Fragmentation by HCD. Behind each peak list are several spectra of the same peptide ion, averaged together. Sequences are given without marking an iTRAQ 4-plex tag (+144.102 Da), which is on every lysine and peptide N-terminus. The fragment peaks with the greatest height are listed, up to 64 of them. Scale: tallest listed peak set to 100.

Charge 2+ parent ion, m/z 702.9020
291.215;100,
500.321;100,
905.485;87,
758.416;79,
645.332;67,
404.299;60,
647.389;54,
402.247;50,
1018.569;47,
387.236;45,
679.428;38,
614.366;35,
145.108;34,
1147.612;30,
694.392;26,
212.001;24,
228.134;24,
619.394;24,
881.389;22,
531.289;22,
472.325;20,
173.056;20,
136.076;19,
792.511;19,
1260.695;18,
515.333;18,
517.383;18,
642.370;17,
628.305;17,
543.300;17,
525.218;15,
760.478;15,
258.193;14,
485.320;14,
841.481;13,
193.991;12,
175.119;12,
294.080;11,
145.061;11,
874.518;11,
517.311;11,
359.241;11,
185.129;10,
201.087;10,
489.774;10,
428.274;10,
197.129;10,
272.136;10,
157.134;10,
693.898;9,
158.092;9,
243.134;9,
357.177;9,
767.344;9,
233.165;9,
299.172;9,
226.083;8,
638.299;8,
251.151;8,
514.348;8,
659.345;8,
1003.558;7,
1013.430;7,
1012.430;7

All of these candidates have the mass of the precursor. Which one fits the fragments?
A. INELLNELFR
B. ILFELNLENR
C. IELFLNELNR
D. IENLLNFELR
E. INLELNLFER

C; IELFLNELNR.

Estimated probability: 0.99
Fragment ions:
b3 500.321
y7 905.485
y6 758.416
y5 645.332
b4 647.389
y3 402.247
y8 1018.569
b2 387.236
cleaved tag 145.108
y9 1147.612
parent-NH3++ 694.392
int(LN) 228.134
a4 619.394
y4 531.289
a3 472.325
y5-NH3 628.305
b5 760.478
b1 258.193
y1 175.119
b6 874.518
a2 359.241
y2-NH3 272.136
parent-H2O++ 693.898
y1-NH3 158.092
int(EL) 243.134
int(LNE) 357.177
b7 1003.558